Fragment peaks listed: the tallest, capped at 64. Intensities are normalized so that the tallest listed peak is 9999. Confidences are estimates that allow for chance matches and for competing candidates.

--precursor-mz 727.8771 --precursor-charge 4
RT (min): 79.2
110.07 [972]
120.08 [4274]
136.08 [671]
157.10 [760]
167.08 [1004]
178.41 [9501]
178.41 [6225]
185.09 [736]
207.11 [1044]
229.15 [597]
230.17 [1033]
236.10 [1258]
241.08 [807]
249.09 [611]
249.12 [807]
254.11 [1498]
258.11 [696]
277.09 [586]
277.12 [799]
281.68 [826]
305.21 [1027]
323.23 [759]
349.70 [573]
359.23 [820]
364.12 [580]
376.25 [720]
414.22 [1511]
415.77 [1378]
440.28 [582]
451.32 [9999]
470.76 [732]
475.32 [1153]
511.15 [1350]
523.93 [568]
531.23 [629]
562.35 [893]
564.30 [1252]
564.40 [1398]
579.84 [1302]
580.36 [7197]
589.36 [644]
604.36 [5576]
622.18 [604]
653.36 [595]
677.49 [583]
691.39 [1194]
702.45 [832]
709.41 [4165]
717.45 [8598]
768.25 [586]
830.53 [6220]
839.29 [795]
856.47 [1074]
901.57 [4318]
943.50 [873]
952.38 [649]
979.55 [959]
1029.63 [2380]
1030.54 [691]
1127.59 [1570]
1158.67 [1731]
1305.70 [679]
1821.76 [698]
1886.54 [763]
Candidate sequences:
* [+304.2071]-AVEILAQEM[+15.9949]M[+15.9949]TDLPSSFEEK[+304.2071]	firm, 99%
Mods: a TMTpro tag on the N-terminus, oxidation on M9, oxidation on M10 and a TMTpro tag on K20
Elemental formula: C114[13C]14H208N24[15N]4O43S2
Calculated monoisotopic mass: 2907.4743 Da
Backbone bonds with an ion: 16 of 19
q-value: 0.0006
Source protein: Sterol carrier protein 2 (SCP2, P22307)
Annotated peaks:
  451.32 y1
  580.36 y2
  709.41 y3
  856.47 y4
  943.50 y5
  1030.54 y6
  1127.59 y7
  564.30 y7²⁺
  376.25 b1
  475.32 b2
  604.36 b3
  717.45 b4
  830.53 b5
  901.57 b6
  1029.63 b7
  1158.67 b8
  1305.70 b9
  562.35 y2-H2O
  281.68 y2-H2O²⁺
  691.39 y3-H2O
  157.10 int. PS-CO
  167.08 int. PS-H2O
  185.09 int. PS
  249.09 int. M[+15.9949]T
  249.12 int. FE-CO
  258.11 int. QE
  277.09 int. EM[+15.9949]
  277.12 int. FE
  364.12 int. M[+15.9949]TD
  511.15 int. M[+15.9949]M[+15.9949]TD
  120.08 immonium F
  305.21 intact tag

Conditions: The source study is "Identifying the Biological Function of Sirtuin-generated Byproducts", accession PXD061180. The origin of the sample is Homo sapiens. Sample conditions: strain: HCT116; material: cell lysate; extract: soluble fraction after 48-58 °C heat gradient; multiplexed treatments: water control, O-acetyl-ADP-ribose, ADP-ribose, nicotinamide, NAD, AMP (1 mM each). Enzyme: trypsin. Instrument: Orbitrap Fusion Lumos, HCD.